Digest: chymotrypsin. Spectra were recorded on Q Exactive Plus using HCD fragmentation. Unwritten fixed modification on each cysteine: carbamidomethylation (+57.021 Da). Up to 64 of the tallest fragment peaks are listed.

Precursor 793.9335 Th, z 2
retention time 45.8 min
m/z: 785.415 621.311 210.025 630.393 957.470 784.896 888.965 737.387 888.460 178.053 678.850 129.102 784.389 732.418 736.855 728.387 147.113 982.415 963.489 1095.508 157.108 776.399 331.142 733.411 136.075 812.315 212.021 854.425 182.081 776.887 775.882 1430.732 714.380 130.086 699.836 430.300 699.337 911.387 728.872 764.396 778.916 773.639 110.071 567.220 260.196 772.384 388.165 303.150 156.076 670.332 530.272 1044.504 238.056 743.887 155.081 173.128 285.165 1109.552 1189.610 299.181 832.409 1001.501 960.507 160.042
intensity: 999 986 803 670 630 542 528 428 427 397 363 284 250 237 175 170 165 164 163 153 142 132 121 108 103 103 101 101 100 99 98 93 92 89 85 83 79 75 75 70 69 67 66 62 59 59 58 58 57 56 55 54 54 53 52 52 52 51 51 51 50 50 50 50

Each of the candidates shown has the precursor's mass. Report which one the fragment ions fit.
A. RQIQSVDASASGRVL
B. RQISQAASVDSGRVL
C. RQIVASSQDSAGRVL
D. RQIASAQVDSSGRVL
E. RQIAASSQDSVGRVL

E - RQIAASSQDSVGRVL.

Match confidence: very strong
Fragment assignments: y6+ at 630.393 | y9+ at 960.507 | y12+ at 1189.610 | b2+ at 285.165 | b7+ at 714.380 | b9+ at 957.470 | b10+ at 1044.504 | b13++ at 678.850 | b14++ at 728.387 | b13-NH3++ at 670.332 | p-NH3++ at 785.415